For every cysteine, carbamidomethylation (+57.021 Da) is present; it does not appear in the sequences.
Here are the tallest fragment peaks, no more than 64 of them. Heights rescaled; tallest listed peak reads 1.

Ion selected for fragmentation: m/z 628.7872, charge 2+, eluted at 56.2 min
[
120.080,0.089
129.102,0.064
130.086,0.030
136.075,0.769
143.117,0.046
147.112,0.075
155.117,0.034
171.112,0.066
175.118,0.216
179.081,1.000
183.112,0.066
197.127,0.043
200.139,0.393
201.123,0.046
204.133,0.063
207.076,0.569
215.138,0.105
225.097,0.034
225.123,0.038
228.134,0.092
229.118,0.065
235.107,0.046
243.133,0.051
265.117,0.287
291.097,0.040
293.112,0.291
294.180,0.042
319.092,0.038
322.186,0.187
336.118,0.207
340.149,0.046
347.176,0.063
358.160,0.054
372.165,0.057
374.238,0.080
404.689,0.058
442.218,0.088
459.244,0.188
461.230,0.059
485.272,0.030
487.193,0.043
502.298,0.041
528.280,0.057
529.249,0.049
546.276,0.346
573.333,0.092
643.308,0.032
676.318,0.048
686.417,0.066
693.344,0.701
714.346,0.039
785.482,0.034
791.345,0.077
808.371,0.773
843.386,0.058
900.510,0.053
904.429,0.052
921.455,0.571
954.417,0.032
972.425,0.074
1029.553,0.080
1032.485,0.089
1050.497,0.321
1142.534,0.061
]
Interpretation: (carb)-YELDFSHFR
Reliability: near certain, 99%
Monoisotopic mass: 1255.5622 Da
Mass error: -1.9 ppm
Backbone bonds with an ion: 8 of 8
From protein: Toll-like receptor 2 (TLR2, O60603)
Protein positions: 715-723
Protein's organism: Homo sapiens
Order not shown by the fragments: none
Fragment assignments: 179.081 a1; 808.371 y6; 136.075 Imm-Y; 693.344 y5; 921.455 y7; 207.076 b1; 546.276 y4; 1050.497 y8; 175.118 y1; 336.118 b2; 459.244 y3; 322.186 y2; 215.138 int EL-CO; 120.080 Imm-F; 1032.485 y8-H2O; 442.218 y3-NH3; 791.345 y6-NH3; 229.118 int LD; 347.176 y5^2; 461.230 y7^2; 404.689 y6^2; 372.165 int FSH; 358.160 int ELD; 904.429 y7-NH3; 243.133 int EL; 529.249 y4-NH3; 676.318 y5-NH3; 235.107 int FS; 201.123 int LD-CO; 340.149 int ELD-H2O; 487.193 int DFSH; 225.123 int EL-H2O; 225.097 int SH

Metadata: Species: Homo sapiens. Sample details: clinical group: histologically normal; time: adult; material: monocytes; extract: basic reversed-phase peptide fractionation; method: basic reversed-phase fractionation, LTQ Orbitrap Elite; fraction: 13. Digestion enzyme: trypsin. For these spectra the fragmentation method was HCD.